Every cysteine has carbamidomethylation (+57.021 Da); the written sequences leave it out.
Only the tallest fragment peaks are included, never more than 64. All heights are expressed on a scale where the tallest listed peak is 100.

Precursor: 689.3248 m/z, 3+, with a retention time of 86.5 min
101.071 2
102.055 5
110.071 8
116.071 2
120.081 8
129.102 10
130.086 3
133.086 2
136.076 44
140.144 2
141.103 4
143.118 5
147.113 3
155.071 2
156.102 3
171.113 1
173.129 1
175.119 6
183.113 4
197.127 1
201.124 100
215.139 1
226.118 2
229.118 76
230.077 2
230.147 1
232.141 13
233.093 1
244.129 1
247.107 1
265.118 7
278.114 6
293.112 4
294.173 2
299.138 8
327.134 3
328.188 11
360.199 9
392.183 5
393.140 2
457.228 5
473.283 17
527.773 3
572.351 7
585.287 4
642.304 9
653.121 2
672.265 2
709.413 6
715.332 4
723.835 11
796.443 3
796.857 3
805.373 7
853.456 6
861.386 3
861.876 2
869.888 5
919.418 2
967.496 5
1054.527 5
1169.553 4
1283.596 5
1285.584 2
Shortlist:
1) DIVEYYNDSNGSHVLQGR (prob. 0.99)
Molecular formula: C88H132N26O32 | Theoretical neutral mass: 2064.9501 Da | Precursor mass error: +1.2 ppm | Intensity explained: 86% | Backbone bonds with an ion: 16 of 17 | Protein: Zinc-alpha-2-glycoprotein (AZGP1, P25311) | Protein's organism: Homo sapiens | Order not shown by the fragments: D1-I2
Assignments: 201.124 = a_2 | 229.118 = b_2 | 136.076 = Imm-Y | 473.283 = y_4 | 232.141 = y_2 | 328.188 = b_3 | 723.835 = y_13 2+ | 360.199 = y_3 | 642.304 = y_12 2+ | 110.071 = Imm-H | 299.138 = internal-YY-CO | 572.351 = y_5 | 805.373 = y_14 2+ | 265.118 = internal-EY-CO | 175.119 = y_1 | 853.456 = y_8 | 278.114 = internal-YN | 709.413 = y_6 | 1054.527 = y_10 | 967.496 = y_9 | 102.055 = Imm-E | 392.183 = internal-VEY | 1283.596 = y_12 | 457.228 = b_4 | 869.888 = y_15 2+ | 1169.553 = y_11 | 293.112 = internal-EY | 715.332 = y_13-NH3 2+ | 585.287 = y_11 2+ | 796.443 = y_7 | 527.773 = y_10 2+ | 327.134 = internal-YY | 796.857 = y_14-NH3 2+ | 861.386 = y_15-NH3 2+ | 393.140 = internal-YND | 919.418 = y_16 2+ | 101.071 = Imm-Q | 230.077 = internal-ND

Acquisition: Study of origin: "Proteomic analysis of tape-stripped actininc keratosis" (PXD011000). The sample originates from Homo sapiens. Conditions of this sample: material: skin stratum corneum (tape strip); clinical group: actinic keratosis lesion. Proteins were cut into peptides with trypsin. Peptides were fragmented with HCD and the spectra were recorded on Q Exactive.